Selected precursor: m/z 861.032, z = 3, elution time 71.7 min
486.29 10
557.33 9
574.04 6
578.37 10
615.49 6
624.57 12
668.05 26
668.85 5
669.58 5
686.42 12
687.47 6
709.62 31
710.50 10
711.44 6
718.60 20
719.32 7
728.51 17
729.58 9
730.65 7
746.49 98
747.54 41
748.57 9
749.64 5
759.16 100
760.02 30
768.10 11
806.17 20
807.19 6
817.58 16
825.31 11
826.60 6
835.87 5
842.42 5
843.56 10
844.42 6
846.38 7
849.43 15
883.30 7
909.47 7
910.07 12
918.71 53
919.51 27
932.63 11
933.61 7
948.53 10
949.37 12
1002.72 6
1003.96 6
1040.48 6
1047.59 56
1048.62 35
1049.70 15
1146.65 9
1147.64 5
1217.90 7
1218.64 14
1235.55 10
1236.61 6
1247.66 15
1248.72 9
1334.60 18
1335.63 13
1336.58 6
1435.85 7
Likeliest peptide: NDAGQAEC[Carbamidomethyl]SC[Propionamide]QVTVDDAPASENTK (confidence 70%) / other (confidence 30%)
Measured neutral mass: 2580.074 Da
Ion assignments: 759.16: b14-18^2+; 746.49: y7; 1047.59: y10; 918.71: b17^2+; 747.54: y7 M+1; 709.62: b13-18^2+; 668.05: b12^2+; 718.60: b13^2+; 1334.60: b12; 728.51: y7-18; 817.58: y8; 1247.66: y12; 1335.63: b12 M+1; 624.57: y12^2+; 686.42: b7; 768.10: b14^2+; 825.31: y15^2+ or b15^2+; 932.63: y9; 578.37: y5; 1235.55: b11; 948.53: y17^2+; 486.29: b5; 1146.65: y11; 1248.72: y12 M+1; 729.58: y7-18 M+1; 557.33: b6; 846.38: b8; 933.61: y9 M+1; 909.47: b17-18^2+; 1002.72: b19^2+; 687.47: b7 M+1; 615.49: y12-18^2+; 1236.61: b11 M+1; 574.04: y11^2+; 1147.64: y11 M+1

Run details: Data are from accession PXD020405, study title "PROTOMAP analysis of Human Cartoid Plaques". The specimen is from Homo sapiens. Proteolytic enzyme: trypsin. For these spectra the fragmentation method was CID. Fragments were measured at unit resolution, so match them within 0.5 m/z.